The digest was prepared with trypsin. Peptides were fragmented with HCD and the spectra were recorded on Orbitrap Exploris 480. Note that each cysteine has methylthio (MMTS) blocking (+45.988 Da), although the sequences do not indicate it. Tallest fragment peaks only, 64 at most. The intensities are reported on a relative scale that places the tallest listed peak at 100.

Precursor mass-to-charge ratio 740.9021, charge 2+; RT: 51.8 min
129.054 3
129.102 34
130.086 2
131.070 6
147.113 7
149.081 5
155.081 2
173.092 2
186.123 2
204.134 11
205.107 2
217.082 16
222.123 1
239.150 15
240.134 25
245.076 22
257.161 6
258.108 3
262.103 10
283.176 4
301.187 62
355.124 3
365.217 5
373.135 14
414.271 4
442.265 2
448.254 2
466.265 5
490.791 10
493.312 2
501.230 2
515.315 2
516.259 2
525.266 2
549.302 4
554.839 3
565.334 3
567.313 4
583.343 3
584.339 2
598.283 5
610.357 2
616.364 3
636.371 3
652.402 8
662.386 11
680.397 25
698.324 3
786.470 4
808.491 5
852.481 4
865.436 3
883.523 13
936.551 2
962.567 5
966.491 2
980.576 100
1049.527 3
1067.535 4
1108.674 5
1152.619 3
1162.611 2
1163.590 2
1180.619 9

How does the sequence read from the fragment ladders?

Neutral precursor mass: 1479.790 Da, from m/z 740.9021 at charge 2+.

For the y series, read from the C-terminus and start from water plus a proton (19.018):
y1 147.113: +128.095 = K
y2 204.134: +57.021 = G
y3 301.187: +97.053 = P
y4 414.271: +113.084 = L/I
y5 515.315: +101.044 = T
y6 616.364: +101.049 = T
y8 786.470: +170.106 = a mass that would fit A + V, or G + L/I
y9 883.523: +97.053 = P
y10 980.576: +97.053 = P
y11 1108.674: +128.098 = K
Going from the last y ion to the whole peptide (MH+): 372.12 = a stretch of undetermined residues

b ladder (N-terminus first), start = proton (1.007):
b2 245.076: +244.069 = a mass that would fit D + E, or M(+15.99) + P
b3 373.135: +128.059 = Q
b4 501.230: +128.095 = K
b5 598.283: +97.053 = P
b? 865.436: +267.153 = a stretch of undetermined residues
b? 966.491: +101.055 = T
b? 1067.535: +101.044 = T
b? 1180.619: +113.084 = L/I
Mass difference, last b ion to MH+ minus H2O: 282.17 = a stretch of undetermined residues

What the steps support is (244.069 Da)QKPP(170.106 Da)TTLPGK; they leave the rest open. L is written for L/I.

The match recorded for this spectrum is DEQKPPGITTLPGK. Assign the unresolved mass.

DE accounts for the 244.069 gap (calc. 244.070).
GI accounts for the 170.106 gap (calc. 170.106).
Total: 1479.793 Da calculated, 1479.790 Da from the precursor.

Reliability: 0.99
Peak identities: 129.10: y1-H2O | 130.09: y1-NH3 | 147.11: y1 | 155.08: int. PG | 186.12: y2-H2O | 204.13: y2 | 217.08: a2 | 245.08: b2 | 257.16: int. QK | 258.11: int. EQ | 283.18: y3-H2O | 301.19: y3 | 355.12: b3-H2O | 365.22: int. PPGI | 373.14: b3 | 414.27: y4 | 442.27: y9++ | 466.27: int. PPGIT | 490.79: y10++ | 501.23: b4 | 515.32: y5 | 525.27: b10-H2O++ | 554.84: y11++ | 567.31: int. PPGITT | 583.34: int. PGITTL | 598.28: b5 | 610.36: y12-NH3++ | 616.36: y6 | 786.47: y8 | 865.44: b8 | 883.52: y9 | 962.57: y10-H2O | 966.49: b9 | 980.58: y10 | 1049.53: b10-H2O | 1067.54: b10 | 1108.67: y11 | 1152.62: a11 | 1162.61: b11-H2O | 1163.59: b11-NH3 | 1180.62: b11